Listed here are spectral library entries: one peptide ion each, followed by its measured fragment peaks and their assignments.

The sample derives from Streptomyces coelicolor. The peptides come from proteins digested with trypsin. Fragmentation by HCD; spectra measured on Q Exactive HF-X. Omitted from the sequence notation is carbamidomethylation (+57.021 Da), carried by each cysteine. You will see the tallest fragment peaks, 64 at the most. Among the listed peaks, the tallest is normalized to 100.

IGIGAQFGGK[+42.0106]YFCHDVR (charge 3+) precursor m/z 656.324
1427.661 / 5 <y11>
1280.584 / 12 <y10>
1223.562 / 5 <y9>
1058.606 / 8
996.435 / 15 <y7>
975.562 / 15
876.493 / 6
858.484 / 4
842.390 / 7 <y14++>
833.368 / 17 <y6>
822.482 / 29
813.859 / 6
813.353 / 4
805.457 / 47
787.445 / 11
777.459 / 8
769.846 / 10 <y12-NH3++>
769.347 / 4 <y12-H2O++>
714.328 / 9 <y11++>
706.390 / 26
686.304 / 11 <y5>
640.793 / 9 <y10++>
551.328 / 5
538.808 / 9
529.802 / 15
526.272 / 8 <y4>
515.806 / 4
496.251 / 29
488.284 / 8
438.749 / 5
432.229 / 4
409.218 / 10
389.214 / 7 <y3>
353.218 / 11
343.198 / 7
325.187 / 7
299.171 / 9 <int(GIGA)>
285.155 / 5 <int(GGK[+42.0106])>
274.187 / 38 <y2>
272.169 / 22
271.176 / 4
270.181 / 5
257.124 / 10 <int(GAQ)>
254.149 / 29
244.165 / 5
237.123 / 19
228.134 / 10 <int(GIG)>
201.123 / 4
200.102 / 4
197.127 / 4
175.119 / 13 <y1>
173.128 / 9
173.092 / 24
171.113 / 15 <b2>
166.086 / 28
164.333 / 4
145.097 / 11
143.118 / 25 <a2>
136.076 / 8 <immonium Y>
129.066 / 6
126.091 / 100 <immonium K(ac)-NH3>
120.081 / 23 <immonium F>
110.071 / 8 <immonium H>
101.071 / 14 <immonium Q>
Conf.: secure

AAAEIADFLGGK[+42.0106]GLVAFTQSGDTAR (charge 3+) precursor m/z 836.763
1322.669 / 16 <y13>
1243.631 / 13 <b13>
1152.561 / 40 <y11>
1053.495 / 100 <y10>
1035.487 / 10 <y10-H2O>
1033.525 / 7
982.457 / 71 <y9>
964.448 / 6 <y9-H2O>
959.482 / 6 <b10>
902.466 / 13 <b9>
901.479 / 9
831.430 / 7
830.445 / 6
789.378 / 18 <b8>
788.394 / 7
734.342 / 37 <y7>
717.322 / 12 <y7-NH3>
716.328 / 6 <y7-H2O>
660.339 / 7
642.306 / 13 <b7>
622.316 / 6 <b13++>
606.283 / 56 <y6>
554.331 / 7
527.280 / 10 <b6>
519.252 / 31 <y5>
518.255 / 7
462.229 / 6 <y4>
456.245 / 24 <b5>
455.261 / 13
428.250 / 12 <a5>
427.270 / 7
414.197 / 8
411.228 / 6
398.240 / 8 <int(LGGK[+42.0106])>
385.207 / 10 <int(AAEI)>
347.203 / 35 <y3>
343.160 / 48 <b4>
342.176 / 12 <int(GGK[+42.0106]G)>
341.219 / 6 <int(K[+42.0106]GL)>
334.138 / 7 <int(ADF)>
315.165 / 12 <a4>
314.170 / 11 <int(AEI)>
285.156 / 19 <int(GGK[+42.0106])>
272.124 / 10 <int(AAE)>
270.180 / 6 <int(GLV)>
246.156 / 9 <y2>
230.112 / 8 <int(TQ)>
228.134 / 7 <int(GK[+42.0106])>
221.128 / 6
219.112 / 6 <int(AF)>
214.118 / 27 <b3>
201.086 / 20 <int(AE)>
191.117 / 7 <int(AF-CO)>
175.119 / 20 <y1>
171.113 / 10 <int(LG)>
169.097 / 7
163.111 / 9
143.118 / 12 <immonium K(ac)>
143.081 / 25 <b2>
136.076 / 7
129.102 / 6
126.091 / 52 <immonium K(ac)-NH3>
120.081 / 45 <immonium F>
115.087 / 10 <a2>
Conf.: secure

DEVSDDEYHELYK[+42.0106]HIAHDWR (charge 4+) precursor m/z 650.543
1322.553 / 4
1128.516 / 5 <y17++>
1084.995 / 4 <y16++>
1072.577 / 9
1027.481 / 4 <y15++>
997.943 / 4
989.386 / 5
948.413 / 13
943.535 / 14
934.463 / 12 <y7>
905.438 / 7 <y13++>
876.291 / 5
861.400 / 7
823.911 / 13 <y12++>
797.404 / 20 <y6>
785.693 / 5 <y18+++>
757.457 / 14
755.382 / 8 <y11++>
752.674 / 20 <y17+++>
747.009 / 4
744.360 / 4
730.305 / 6
723.660 / 5 <y16+++>
716.313 / 6
691.371 / 4
690.861 / 5 <y10++>
684.320 / 35 <y5>
644.375 / 15
613.283 / 13 <y4>
549.608 / 4 <y12+++>
544.240 / 4
476.224 / 5 <y3>
474.266 / 8
467.734 / 6 <y7++>
447.134 / 6 <int(SDDE)>
361.197 / 100 <y2>
358.160 / 10
344.137 / 4
324.128 / 4 <int(AHD)>
318.092 / 8 <int(SDD)>
298.143 / 4 <y4-H2O++>
261.155 / 6
253.093 / 5 <int(HD)>
245.076 / 97 <b2>
229.117 / 16 <int(EV)>
217.081 / 98 <a2>
203.066 / 5 <int(SD)>
201.123 / 42 <int(EV-CO)>
199.071 / 16
187.107 / 6 <int(VS)>
185.055 / 5 <int(SD-H2O)>
183.112 / 5
181.060 / 26
175.119 / 10 <y1>
159.112 / 5 <int(VS-CO)>
159.091 / 7 <immonium W>
157.061 / 7
136.075 / 8 <immonium Y>
129.102 / 6
127.086 / 4
126.091 / 21 <immonium K(ac)-NH3>
120.081 / 5
110.071 / 42 <immonium H>
102.055 / 11 <immonium E>
Conf.: secure